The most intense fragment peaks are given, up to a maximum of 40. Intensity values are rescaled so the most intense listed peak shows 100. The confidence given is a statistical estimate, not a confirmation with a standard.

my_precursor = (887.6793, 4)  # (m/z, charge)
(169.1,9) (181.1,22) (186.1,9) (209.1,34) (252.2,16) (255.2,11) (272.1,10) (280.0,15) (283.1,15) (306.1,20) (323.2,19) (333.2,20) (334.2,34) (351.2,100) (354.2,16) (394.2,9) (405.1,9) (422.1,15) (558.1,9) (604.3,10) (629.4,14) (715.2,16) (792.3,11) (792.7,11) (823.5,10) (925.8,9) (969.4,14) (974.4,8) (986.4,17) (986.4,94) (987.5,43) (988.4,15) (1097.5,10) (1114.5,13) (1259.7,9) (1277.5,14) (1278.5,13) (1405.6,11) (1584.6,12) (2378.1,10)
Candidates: {"VNHAPANAQEHEAARPSPQHQYQPPYASAQPR": "strong"}
Modifications: none; Chemical formula: C153H227N51O48; Calculated monoisotopic mass: 3546.6890 Da; Precursor error: -0.2 ppm; Matched intensity: 69%; Cleavages seen: 10 of 31; Neutral mass: 3546.688 Da; Order not shown by the fragments: V1-H3, P5-H20, S28-Q30, P31-R32
Peak annotations: 272.1 y2; 558.1 y5; 280.0 y5(2+); 629.4 y6; 792.3 y7; 986.4 y9; 1114.5 y10; 1277.5 y11; 1405.6 y12; 351.2 b3; 422.1 b4; 715.2 b20(3+); 255.2 y2-17; 969.4 y9-17; 1097.5 y10-17; 1259.7 y11-18; 333.2 b3-18; 334.2 b3-17; 405.1 b4-17; 186.1 a2; 323.2 a3; 394.2 a4; 987.5 y9+i; 1278.5 y11+i

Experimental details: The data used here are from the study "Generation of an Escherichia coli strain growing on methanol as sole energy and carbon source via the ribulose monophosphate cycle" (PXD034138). This sample is of Escherichia coli origin. Sample conditions: material: cells. Digest: trypsin. Source instrument: Orbitrap Fusion Lumos. Fragment masses are of low resolution, good to about 0.5 m/z.